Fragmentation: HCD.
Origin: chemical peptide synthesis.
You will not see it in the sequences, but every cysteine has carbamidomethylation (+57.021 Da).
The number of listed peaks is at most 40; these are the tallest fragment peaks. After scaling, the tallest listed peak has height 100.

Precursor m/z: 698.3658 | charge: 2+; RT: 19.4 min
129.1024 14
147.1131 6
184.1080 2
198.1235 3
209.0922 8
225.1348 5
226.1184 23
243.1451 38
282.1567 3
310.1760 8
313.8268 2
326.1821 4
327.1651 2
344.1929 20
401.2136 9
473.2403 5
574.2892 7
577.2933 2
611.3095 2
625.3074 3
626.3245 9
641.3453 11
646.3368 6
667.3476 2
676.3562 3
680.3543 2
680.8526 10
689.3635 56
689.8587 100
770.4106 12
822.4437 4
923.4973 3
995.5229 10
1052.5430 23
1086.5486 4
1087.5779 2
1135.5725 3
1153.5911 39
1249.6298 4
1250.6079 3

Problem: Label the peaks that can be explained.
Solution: 147.1131 is y1+; 310.1760 is y2+; 473.2403 is y3+; 574.2892 is y4+; 770.4106 is y6+; 995.5229 is y8+; 1052.5430 is y9+; 1153.5911 is y10+; 577.2933 is y10++; 641.3453 is y11++; 243.1451 is b2+; 344.1929 is b3+; 401.2136 is b4+; 626.3245 is b6+; 822.4437 is b8+; 923.4973 is b9+; 1086.5486 is b10+; 1249.6298 is b11+; 625.3074 is b11++; 129.1024 is y1-H2O+; 1135.5725 is y10-H2O+; 225.1348 is b2-H2O+; 226.1184 is b2-NH3+; 326.1821 is b3-H2O+; 327.1651 is b3-NH3+; 689.3635 is parent-H2O++; 689.8587 is parent-NH3++

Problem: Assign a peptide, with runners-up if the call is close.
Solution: NKTGPQPVTYYK 99%